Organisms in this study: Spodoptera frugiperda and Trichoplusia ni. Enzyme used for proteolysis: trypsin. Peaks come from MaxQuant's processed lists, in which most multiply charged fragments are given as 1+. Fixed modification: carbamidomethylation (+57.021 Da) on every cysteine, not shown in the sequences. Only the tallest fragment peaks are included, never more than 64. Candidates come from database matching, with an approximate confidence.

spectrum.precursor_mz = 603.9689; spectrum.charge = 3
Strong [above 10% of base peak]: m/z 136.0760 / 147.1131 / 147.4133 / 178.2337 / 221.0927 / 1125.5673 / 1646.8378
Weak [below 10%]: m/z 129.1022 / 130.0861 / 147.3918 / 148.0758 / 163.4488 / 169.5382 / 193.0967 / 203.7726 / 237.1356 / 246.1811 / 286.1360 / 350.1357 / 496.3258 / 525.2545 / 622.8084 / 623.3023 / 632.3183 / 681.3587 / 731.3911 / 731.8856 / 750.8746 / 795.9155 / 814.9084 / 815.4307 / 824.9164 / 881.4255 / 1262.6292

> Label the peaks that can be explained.
imm. Y = 136.08, y14 = 1646.84, y1 = 147.11, b2 = 221.09, y9 = 1125.57, y2 = 246.18, b3 = 350.14, y4 = 496.33, y11^2 = 681.36, y10-NH3^2 = 623.30, y10-H2O^2 = 622.81, y1-H2O = 129.10, y14-H2O^2 = 814.91, y10 = 1262.63, a2 = 193.10, y1-NH3 = 130.09, internal VH = 237.14

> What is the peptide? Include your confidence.
YGEVVHTFDHEHIVK (prob. 99%)

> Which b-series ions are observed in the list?
b2 and b3.